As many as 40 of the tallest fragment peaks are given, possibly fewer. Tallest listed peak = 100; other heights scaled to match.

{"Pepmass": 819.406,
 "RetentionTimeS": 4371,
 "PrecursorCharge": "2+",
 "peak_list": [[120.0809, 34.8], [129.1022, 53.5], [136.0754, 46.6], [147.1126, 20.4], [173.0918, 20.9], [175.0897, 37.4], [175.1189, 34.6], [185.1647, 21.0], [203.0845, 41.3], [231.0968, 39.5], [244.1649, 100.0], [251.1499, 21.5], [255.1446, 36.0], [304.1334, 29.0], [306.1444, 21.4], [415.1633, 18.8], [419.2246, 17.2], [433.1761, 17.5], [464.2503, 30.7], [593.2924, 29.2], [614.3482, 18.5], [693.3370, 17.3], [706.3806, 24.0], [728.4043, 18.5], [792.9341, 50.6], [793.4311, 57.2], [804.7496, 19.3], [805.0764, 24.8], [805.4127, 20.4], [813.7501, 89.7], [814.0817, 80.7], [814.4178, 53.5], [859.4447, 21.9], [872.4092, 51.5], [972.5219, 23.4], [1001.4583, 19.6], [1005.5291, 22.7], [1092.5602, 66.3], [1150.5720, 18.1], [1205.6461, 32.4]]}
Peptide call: MATELSDAILEGYPK
P(correct): 99%
Chemical formula: C72H116N16O25S | Explained intensity: 41% | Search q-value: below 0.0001 | Protein match: Homologous-pairing protein 2 homolog (PSMC3IP, Q9P2W1) | Position in protein: 179-193 | Species: Homo sapiens | Neutral mass: 1636.797 Da
Ion assignments: y1-H2O 129.1022, imm(Y) 136.0754, y1 147.1126, a2 175.0897, b2 203.0845, y2 244.1649, b3 304.1334, b4-H2O 415.1633, b4 433.1761, y4 464.2503, y5 593.2924, y6 706.3806, y9 1005.5291, y10 1092.5602, y11 1205.6461

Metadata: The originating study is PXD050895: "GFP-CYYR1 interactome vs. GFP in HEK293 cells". The analysed material came from Homo sapiens. The sample: strain: HEK293; material: cell lysate; extract: GFP-Trap affinity pull-down. The protease here was trypsin. MS instrument: Q Exactive HF-X | fragmentation: HCD.